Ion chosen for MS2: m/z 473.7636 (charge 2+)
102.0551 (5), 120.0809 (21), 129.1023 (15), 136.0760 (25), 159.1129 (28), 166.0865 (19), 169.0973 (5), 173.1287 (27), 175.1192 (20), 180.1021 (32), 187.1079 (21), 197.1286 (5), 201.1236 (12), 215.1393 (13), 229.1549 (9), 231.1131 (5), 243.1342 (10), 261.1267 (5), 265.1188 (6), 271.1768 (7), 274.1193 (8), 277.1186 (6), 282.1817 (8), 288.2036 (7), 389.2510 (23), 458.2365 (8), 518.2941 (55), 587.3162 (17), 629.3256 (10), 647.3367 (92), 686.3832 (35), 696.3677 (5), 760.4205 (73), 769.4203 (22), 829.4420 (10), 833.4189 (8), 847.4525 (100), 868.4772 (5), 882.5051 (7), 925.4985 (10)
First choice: VSLEETIR
Confidence in the match: 0.99
Mods: none
Elemental formula: C40H71N11O15
Mass error: -0.5 ppm
Bond coverage: 7 of 7
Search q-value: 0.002
Neutral mass: 945.513 Da
Specificity: one end was not made by the enzyme
Order taken from the database: none
Peak assignments:
102.0551 5 imm. E
120.0809 21 ?
129.1023 15 ?
136.0760 25 ?
159.1129 28 a2
166.0865 19 ?
169.0973 5 b2-H2O
173.1287 27 int(SL-CO)
175.1192 20 y1
180.1021 32 ?
187.1079 21 b2
197.1286 5 int(TI-H2O)
201.1236 12 int(SL)
215.1393 13 int(TI)
229.1549 9 ?
231.1131 5 ?
243.1342 10 int(LE)
261.1267 5 ?
265.1188 6 ?
271.1768 7 y2-NH3
274.1193 8 ?
277.1186 6 ?
282.1817 8 b3-H2O
288.2036 7 y2
389.2510 23 y3
458.2365 8 ?
518.2941 55 y4
587.3162 17 ?
629.3256 10 y5-H2O
647.3367 92 y5
686.3832 35 ?
696.3677 5 ?
760.4205 73 y6
769.4203 22 ?
829.4420 10 y7-H2O
833.4189 8 ?
847.4525 100 y7
868.4772 5 ?
882.5051 7 ?
925.4985 10 ?

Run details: The sample analysed here came from Caenorhabditis elegans. Experimental condition: strain: syp-4::ha(ie29); gfp::cosa-1(meIs8); genotype: HA-tagged SYP-4, GFP-tagged COSA-1; material: meiotic nuclei from germline; time: young adult (48 hours after L1); medium: peptone-enriched nematode growth medium with E. coli OP50; treatment: bait: anti-HA antibody (SYP-4::HA); extract: anti-HA immunoprecipitation, in-gel digestion. Digested with chymotrypsin.